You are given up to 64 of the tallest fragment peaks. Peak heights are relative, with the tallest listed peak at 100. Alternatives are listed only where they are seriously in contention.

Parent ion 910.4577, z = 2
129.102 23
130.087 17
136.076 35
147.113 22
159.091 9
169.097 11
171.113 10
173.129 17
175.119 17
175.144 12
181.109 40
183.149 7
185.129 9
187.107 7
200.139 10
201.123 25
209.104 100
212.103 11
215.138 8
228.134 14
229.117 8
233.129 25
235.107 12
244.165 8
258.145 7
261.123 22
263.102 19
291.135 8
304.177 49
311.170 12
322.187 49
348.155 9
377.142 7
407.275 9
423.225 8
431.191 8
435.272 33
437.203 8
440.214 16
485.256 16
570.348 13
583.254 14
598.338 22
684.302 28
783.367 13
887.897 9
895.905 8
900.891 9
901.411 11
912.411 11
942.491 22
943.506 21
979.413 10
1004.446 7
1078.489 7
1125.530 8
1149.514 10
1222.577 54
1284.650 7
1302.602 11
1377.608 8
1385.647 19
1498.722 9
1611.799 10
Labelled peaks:
- y1-H2O+, 129.102
- y1-NH3+, 130.087
- imm. Y, 136.076
- y1+, 147.113
- int. VT-CO, 173.129
- a2+, 181.109
- int. AL, 185.129
- int. VT, 201.123
- b2+, 209.104
- int. PN, 212.103
- int. VE, 229.117
- int. YP-CO, 233.129
- y2-H2O+, 258.145
- int. YP, 261.123
- b3-H2O+, 304.177
- int. PNV, 311.170
- b3+, 322.187
- a4+, 407.275
- y3+, 423.225
- b4+, 435.272
- int. PNVE, 440.214
- y4+, 583.254
- b5+, 598.338
- y5+, 684.302
- y6+, 783.367
- y7+, 912.411
- y9+, 1125.530
- y10+, 1222.577
- y11+, 1385.647
- y12+, 1498.722
- y13+, 1611.799
Best match: HALLYPNVEVTC[+57.0215]FEK
Certainty: 99%
Other candidates: none in contention
Elemental formula: C83H126N20O24S; Calculated monoisotopic mass: 1818.8975 Da; Explained intensity: 67%; Cleavages seen: 11 of 14; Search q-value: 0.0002; Order not fixed by the main ion series: H1-A2, N7-V8, F13-E14

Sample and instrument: Species in the dataset: Caenorhabditis elegans and Homo sapiens. Digestion was done with trypsin. Mass spectrometer Q Exactive HF, fragmentation HCD.